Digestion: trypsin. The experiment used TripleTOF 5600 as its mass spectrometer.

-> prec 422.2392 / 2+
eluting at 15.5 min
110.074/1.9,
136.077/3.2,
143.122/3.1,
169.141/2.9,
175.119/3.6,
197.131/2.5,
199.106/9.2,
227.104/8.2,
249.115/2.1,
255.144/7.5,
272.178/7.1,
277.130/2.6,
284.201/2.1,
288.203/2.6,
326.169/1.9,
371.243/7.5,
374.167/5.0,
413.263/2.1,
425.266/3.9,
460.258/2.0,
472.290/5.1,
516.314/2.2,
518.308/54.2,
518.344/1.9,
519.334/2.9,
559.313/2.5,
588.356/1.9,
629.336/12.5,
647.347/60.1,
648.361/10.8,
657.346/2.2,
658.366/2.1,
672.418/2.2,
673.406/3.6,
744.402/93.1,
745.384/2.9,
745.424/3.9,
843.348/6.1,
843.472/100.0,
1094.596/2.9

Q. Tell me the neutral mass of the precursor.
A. Computed: 842.464 Da. Method: (m/z − 1.00728) × 2.

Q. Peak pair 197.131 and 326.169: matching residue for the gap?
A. The residue mass of glutamate (E) is 129.043, which matches the gap of 129.038.

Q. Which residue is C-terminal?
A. R, that is, arginine.

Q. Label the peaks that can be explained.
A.
175.119: y1
197.131: b2
199.106: internal-PE-CO
227.104: internal-PE
255.144: y2-NH3
326.169: b3
371.243: y3
518.308: y4
629.336: y5-H2O
647.347: y5
744.402: y6
843.472: precursor

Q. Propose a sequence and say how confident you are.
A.
1. VPEFVPR, 95%

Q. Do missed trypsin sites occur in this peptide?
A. No.

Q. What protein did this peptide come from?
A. E1 ubiquitin-activating enzyme (TcWFU_004147, A0ABR4QK58, Taenia crassiceps), residues 789 to 795; the same sequence is also encoded elsewhere (other genes: 1).